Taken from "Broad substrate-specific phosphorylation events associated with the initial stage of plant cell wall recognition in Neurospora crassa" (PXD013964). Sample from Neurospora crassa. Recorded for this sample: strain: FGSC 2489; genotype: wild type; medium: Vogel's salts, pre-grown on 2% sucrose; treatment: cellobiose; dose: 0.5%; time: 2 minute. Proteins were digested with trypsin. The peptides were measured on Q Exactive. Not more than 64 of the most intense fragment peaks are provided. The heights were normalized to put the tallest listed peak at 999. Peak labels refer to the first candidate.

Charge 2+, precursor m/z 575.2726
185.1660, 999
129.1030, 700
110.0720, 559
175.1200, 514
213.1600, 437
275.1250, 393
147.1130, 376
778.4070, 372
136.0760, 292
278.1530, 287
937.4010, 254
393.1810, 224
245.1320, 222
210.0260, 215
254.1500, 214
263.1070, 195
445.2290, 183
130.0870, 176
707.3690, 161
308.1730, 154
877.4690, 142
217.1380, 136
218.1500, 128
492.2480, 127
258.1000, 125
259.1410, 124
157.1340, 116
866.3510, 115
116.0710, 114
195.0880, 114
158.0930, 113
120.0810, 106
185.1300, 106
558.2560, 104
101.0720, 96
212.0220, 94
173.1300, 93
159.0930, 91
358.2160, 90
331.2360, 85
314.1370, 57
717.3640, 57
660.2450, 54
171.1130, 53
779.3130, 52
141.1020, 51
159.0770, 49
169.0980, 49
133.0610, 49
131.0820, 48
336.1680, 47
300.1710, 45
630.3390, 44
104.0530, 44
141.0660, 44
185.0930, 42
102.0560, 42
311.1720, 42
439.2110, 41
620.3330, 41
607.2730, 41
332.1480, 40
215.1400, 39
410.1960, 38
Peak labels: y1+ +K = 147.11 | y2+ +M = 278.15 | y3+ +D = 393.18 | y4+ +V = 492.25 | y5+ +D = 607.27 | y7+ +GD = 779.31 | y8+ +S = 866.35 | y9+ +A = 937.40 | b2+ +VL = 213.16 | y1-H2O+ = 129.10 | y1-NH3+ = 130.09 | a2+ = 185.17 | immonium M = 104.05
Potential peptides:
1. VLASGDDVDMK 0.90
Modified residues: none
Molecular formula: C47H80N12O19S
Cleavages seen: 8 of 10
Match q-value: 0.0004
Protein match: Cleavage and polyadenylation specificity factor subunit 5 (NCU09014, Q7S0R9)
Organism: Neurospora crassa
Order not shown by the fragments: V1-L2, G5-D6